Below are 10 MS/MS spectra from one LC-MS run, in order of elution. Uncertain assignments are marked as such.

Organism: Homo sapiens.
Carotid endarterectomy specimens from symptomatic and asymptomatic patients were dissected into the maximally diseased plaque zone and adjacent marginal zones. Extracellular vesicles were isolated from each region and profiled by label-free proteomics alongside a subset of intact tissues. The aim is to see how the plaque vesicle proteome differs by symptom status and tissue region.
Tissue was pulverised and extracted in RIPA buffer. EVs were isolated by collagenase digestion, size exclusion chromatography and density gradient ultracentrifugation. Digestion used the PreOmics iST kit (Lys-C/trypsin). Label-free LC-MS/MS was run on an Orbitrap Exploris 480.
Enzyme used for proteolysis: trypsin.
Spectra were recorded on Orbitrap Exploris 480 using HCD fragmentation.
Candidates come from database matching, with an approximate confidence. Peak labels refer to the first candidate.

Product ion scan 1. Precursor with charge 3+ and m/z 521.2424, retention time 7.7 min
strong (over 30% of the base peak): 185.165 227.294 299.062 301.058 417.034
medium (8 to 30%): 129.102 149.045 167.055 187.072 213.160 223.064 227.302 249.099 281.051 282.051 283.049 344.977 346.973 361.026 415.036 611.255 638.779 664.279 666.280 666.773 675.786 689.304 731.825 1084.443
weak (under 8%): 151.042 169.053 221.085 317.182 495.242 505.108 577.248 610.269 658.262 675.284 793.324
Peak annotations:
185.165,a2
213.160,b2
577.248,y5
611.255,y10++
664.279,y6
666.280,y11-H2O++
666.773,y11-NH3++
675.284,y11++
675.786,y11++ isotope
731.825,y12++
793.324,y7
1084.443,y9
Match: VLQHYQESDKGEE
Chance of being right: 99%
Next best: none

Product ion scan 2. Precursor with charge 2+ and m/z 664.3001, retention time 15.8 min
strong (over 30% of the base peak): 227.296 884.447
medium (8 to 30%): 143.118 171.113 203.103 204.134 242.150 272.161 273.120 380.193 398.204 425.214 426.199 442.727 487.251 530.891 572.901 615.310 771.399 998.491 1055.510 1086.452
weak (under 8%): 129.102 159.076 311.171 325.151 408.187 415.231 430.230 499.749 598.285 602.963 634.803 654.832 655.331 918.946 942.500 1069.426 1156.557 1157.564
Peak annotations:
203.103,y2
242.150,b2
598.285,y6-H2O
1069.426,y10-NH3
1086.452,y10
Match: IQGM[+15.9949]EHLENGPS
Chance of being right: 30%
Next best: anything else (70%)

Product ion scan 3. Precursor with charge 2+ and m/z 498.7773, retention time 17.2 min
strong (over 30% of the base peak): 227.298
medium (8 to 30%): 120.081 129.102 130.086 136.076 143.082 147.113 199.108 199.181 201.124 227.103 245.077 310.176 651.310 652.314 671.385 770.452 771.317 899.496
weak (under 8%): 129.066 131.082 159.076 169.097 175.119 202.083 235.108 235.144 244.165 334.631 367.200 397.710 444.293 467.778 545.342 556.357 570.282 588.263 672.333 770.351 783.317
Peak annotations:
129.102,y1-H2O
130.086,y1-NH3
147.113,y1
199.108,a2
227.103,b2
244.165,y2
556.357,y5
671.385,y6
770.452,y7
899.496,y8
Match: PEVDVRGPK
Chance of being right: 99%
Next best: none

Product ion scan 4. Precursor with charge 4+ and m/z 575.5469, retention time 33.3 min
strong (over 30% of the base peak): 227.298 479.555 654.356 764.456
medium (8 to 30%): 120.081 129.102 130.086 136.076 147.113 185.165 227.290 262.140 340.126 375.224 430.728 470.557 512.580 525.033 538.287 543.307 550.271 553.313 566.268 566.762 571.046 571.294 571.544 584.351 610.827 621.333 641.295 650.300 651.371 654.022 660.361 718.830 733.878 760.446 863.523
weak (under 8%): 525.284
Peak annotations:
129.102,y1-H2O
130.086,y1-NH3
136.076,Imm-Y
147.113,y1
262.140,y2
340.126,b3
375.224,y3
479.555,b13+++
512.580,b14+++
525.033,y18++++
525.284,y18++++ isotope
538.287,y4
550.271,b15+++
571.046,precursor-H2O++++
571.294,precursor-NH3++++
571.544,precursor-NH3++++ isotope
641.295,b12-H2O++
650.300,b12++
651.371,y5
654.022,y17+++
654.356,y17+++ isotope
718.830,b13++
764.456,y6
863.523,y7
Match: SN[+0.9840]HVSRTEVSSNHVLIYLDK
Chance of being right: 85%
Next best: anything else (15%)

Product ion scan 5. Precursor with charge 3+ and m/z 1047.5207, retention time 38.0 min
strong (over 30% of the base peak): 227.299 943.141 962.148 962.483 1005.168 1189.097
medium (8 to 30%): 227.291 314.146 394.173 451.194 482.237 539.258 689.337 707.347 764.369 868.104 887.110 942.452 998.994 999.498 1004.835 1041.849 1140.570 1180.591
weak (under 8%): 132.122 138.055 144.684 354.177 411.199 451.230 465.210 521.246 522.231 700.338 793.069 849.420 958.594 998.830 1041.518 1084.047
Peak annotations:
314.146,b4
354.177,int(AQGP)
394.173,b5-NH3
411.199,b5
451.230,int(PAGPAG)
465.210,b6-NH3
482.237,b6
521.246,b7-H2O
522.231,b7-NH3
539.258,b7
689.337,b9-H2O
700.338,y16++
707.347,b9
764.369,b10
849.420,y19++
942.452,y21++
962.148,y33+++
962.483,y33+++ isotope
998.994,y22++
999.498,y22++ isotope
1004.835,y34+++
1005.168,y34+++ isotope
1041.518,precursor-H2O+++
1041.849,precursor-NH3+++
1084.047,y24++
1140.570,y25++
1180.591,y26-NH3++
1189.097,y26++
Match: GAQGPAGPAGPP[+15.9949]GLIGEQGISGPRGSGGAAGAP[+15.9949]GER
Chance of being right: 35%
Next best: anything else (65%)

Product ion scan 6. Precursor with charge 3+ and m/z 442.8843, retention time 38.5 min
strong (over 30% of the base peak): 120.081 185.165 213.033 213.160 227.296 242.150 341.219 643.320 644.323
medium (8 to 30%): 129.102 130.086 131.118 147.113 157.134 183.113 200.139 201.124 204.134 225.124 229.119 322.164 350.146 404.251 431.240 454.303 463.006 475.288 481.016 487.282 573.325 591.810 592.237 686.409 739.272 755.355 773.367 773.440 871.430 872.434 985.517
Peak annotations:
129.102,y1-H2O
130.086,y1-NH3
147.113,y1
204.134,y2
404.251,y4
475.288,y5
592.237,b5
739.272,b6
Match: ED[-18.0106]LHDM[+15.9949]LASLGK
Chance of being right: 15%
Next best: EDLHD[-18.0106]M[+15.9949]LASLGK (15%); E[-18.0106]DLHDM[+15.9949]LASLGK (10%); anything else (60%)

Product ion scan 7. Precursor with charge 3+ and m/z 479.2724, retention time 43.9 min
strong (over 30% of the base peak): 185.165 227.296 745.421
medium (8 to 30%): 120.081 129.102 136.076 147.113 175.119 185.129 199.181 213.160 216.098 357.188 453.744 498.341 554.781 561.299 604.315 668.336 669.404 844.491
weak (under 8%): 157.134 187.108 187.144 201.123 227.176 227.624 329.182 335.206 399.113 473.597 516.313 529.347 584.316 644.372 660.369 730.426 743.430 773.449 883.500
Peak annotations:
175.119,y1
227.624,b4++
335.206,y6++
357.188,b3
473.597,precursor-NH3+++
668.336,b6
669.404,y6
883.500,y8
Match: REAPVDVLT[-18.0106]QIGR
Chance of being right: 80%
Next best: anything else (20%)

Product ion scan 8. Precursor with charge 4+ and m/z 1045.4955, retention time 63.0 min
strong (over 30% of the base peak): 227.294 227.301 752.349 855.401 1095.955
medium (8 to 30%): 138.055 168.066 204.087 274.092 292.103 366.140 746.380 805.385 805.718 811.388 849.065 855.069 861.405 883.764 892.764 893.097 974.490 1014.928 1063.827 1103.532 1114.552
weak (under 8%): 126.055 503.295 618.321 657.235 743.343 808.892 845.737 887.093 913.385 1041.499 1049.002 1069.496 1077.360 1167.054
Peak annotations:
503.295,y4
618.321,y5
743.343,y13-H2O++
746.380,y6
752.349,y13++
808.892,y14++
811.388,b21+++
855.069,b22+++
855.401,b22+++ isotope
861.405,y7
892.764,b23+++
893.097,b23+++ isotope
974.490,y8
1049.002,b18++
1103.532,y9
Match: EQGLRDIASTPHELYRN[+0.9840]DYATMLPDSTEIDQDTINR
Chance of being right: 60%
Next best: EQ[+0.9840]GLRDIASTPHELYRNDYATMLPDSTEIDQDTINR (25%); anything else (15%)

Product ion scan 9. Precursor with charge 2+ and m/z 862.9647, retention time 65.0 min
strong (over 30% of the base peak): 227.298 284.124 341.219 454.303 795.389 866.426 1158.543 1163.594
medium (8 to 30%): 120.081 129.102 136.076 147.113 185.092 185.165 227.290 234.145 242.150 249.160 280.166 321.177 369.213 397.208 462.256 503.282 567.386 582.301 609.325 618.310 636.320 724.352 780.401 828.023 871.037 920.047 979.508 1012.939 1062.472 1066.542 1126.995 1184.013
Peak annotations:
129.102,y1-H2O
147.113,y1
185.165,a2
341.219,b3
454.303,b4
503.282,y4
567.386,b5
618.310,y5
636.320,y10++
1158.543,y9
Match: IVQILPWEQN[+0.9840]EQVK
Chance of being right: 85%
Next best: anything else (15%)

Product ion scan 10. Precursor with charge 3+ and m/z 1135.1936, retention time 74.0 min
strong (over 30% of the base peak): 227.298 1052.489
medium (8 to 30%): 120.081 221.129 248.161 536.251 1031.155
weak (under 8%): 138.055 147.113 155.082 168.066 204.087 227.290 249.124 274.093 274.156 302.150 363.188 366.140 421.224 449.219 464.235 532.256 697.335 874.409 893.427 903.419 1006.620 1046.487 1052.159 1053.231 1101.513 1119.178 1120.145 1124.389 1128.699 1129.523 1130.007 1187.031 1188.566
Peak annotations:
120.081,Imm-F
147.113,y1
221.129,a2
248.161,y2
249.124,b2
302.150,int(FPG)
363.188,y3
449.219,int(FPGF)
464.235,y4
532.256,b5-H2O
536.251,int(PGFFS)
697.335,b6
1052.489,y29+++
1101.513,y30+++
1129.523,precursor-NH3+++
1188.566,y22++
Match: TFPGFFSPM[+15.9949]LGEFVSETESRGSESGIFTN[+0.9840]TK
Chance of being right: 45%
Next best: TFPGFFSP[+15.9949]MLGEFVSETESRGSESGIFTN[+0.9840]TK (10%); anything else (45%)